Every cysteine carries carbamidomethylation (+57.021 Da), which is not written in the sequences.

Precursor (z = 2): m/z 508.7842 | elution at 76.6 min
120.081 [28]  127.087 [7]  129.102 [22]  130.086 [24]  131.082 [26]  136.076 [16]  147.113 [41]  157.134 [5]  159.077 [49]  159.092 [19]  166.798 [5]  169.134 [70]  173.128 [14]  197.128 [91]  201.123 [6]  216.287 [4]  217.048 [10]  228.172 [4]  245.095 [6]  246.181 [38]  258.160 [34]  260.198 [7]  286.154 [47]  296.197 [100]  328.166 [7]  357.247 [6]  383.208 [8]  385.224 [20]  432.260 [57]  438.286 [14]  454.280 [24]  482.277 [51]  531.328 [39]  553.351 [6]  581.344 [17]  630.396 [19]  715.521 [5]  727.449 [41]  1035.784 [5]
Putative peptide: TGMPVVWVK
Reliability: secure
Mass error: +1.4 ppm
Share of listed intensity explained: 58%
Bond coverage: 7 of 8
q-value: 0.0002
Species: Proteus mirabilis
Order taken from the database: T1-G2
Identified fragments: y1 (147.113) | y2 (246.181) | y3 (432.260) | y4 (531.328) | y5 (630.396) | y6 (727.449) | b2 (159.077) | y1-H2O (129.102) | y1-NH3 (130.086) | y2-H2O (228.172) | a2 (131.082) | internal PVV (296.197) | internal MPV (328.166) | internal VVW (385.224) | internal PVVW (482.277) | internal PVVWV (581.344) | immonium W (159.092)

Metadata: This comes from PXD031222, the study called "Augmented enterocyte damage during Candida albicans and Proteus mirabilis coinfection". Species listed for the study: Candida albicans and Proteus mirabilis HI4320. Conditions of this sample: strain: HI4320; medium: KBM cell culture medium; treatment: none (unconditioned medium); time: 5 h. Protein digestion was performed with trypsin. Instrument for these spectra: Q Exactive HF.